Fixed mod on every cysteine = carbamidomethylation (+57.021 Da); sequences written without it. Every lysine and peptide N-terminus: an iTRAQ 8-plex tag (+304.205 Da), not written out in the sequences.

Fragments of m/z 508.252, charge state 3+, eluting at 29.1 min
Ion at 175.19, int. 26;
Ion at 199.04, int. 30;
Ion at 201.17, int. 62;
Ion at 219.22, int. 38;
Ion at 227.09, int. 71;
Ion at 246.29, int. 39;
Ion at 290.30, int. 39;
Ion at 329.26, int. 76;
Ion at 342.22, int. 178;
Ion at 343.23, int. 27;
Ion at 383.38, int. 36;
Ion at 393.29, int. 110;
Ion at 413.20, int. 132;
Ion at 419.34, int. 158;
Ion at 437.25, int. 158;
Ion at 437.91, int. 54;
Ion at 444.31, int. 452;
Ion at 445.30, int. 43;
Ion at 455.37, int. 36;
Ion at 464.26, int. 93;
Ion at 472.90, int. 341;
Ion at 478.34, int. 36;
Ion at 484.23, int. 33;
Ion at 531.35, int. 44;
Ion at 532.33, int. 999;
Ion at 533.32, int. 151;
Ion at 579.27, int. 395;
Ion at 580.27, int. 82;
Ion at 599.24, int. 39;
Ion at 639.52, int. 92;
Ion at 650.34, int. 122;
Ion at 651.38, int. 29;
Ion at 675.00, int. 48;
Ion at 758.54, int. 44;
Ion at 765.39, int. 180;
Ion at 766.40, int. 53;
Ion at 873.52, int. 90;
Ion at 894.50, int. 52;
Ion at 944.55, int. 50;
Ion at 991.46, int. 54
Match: NIPEDAADM[Oxidation]AR
Estimated confidence: high, 99%
Molecular formula: C55[13C]7H103N18[15N]O23S; Calculated mass: 1521.7400 Da; Explained intensity: 70%; Protein match: Bifunctional purine biosynthesis protein ATIC (Atic, O35567); Neutral mass: 1521.734 Da; Order not shown by the fragments: A7-D8
Assignments: y1+ (175.19), y2+ (246.29), y3+ (393.29), y5+ (579.27), y5++ (290.30), y6+ (650.34), y7+ (765.39), y7++ (383.38), y8+ (894.50), y9+ (991.46), b1+ (419.34), b2+ (532.33), b4+ (758.54), b5+ (873.52), b5++ (437.25), b6+ (944.55), b6++ (472.90), b9++ (639.52), b10++ (675.00), b2+ 13C (533.32), y5+ 13C (580.27), y6+ 13C (651.38), y7+ 13C (766.40)

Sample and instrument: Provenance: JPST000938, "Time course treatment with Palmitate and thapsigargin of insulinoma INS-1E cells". The sample was obtained from Rattus rattus. The sample: material: INS-1E insulinoma cells; strain: INS-1E. Cleaved with trypsin. MS2 spectra: CID, acquired on LTQ Orbitrap Velos. MS2 resolution: low (0.5 m/z tolerance).